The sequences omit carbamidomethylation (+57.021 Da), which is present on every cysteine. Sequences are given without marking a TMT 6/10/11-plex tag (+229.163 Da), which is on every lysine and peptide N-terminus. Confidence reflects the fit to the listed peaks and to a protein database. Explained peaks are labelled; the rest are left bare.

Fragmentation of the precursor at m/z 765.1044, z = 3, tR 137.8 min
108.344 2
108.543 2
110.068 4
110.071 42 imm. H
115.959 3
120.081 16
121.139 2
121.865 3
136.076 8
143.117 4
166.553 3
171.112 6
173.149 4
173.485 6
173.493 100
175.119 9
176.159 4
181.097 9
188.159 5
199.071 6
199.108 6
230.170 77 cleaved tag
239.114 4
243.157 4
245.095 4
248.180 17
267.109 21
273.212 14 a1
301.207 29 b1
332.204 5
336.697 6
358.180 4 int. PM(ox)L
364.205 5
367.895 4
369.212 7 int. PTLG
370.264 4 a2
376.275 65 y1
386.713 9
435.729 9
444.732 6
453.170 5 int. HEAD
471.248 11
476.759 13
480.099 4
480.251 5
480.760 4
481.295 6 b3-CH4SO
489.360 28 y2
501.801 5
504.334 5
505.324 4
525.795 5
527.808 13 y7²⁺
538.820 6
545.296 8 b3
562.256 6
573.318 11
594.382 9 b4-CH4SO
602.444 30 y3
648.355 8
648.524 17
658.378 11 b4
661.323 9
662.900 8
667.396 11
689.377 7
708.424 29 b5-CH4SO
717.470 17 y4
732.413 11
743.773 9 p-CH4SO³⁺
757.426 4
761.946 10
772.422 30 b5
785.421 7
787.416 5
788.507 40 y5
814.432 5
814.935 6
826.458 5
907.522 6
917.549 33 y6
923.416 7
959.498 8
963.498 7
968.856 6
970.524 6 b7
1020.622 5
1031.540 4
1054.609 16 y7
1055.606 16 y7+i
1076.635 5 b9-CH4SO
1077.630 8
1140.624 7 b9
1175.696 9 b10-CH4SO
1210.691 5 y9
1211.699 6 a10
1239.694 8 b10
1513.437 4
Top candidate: APM(ox)LNPTLGVHEADLLK - 0.99
Modified residues: oxidation on M3; Formula: C97[13C]8H175N23[15N]2O29S; Matched intensity: 52%; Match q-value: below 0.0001; Observed mass: 2292.291 Da

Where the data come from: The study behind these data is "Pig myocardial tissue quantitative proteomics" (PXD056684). Sample origin: Sus scrofa domesticus. Sample details: strain: Large White; material: myocardial tissue. Cleaved with trypsin. Instrument: Orbitrap Fusion, HCD.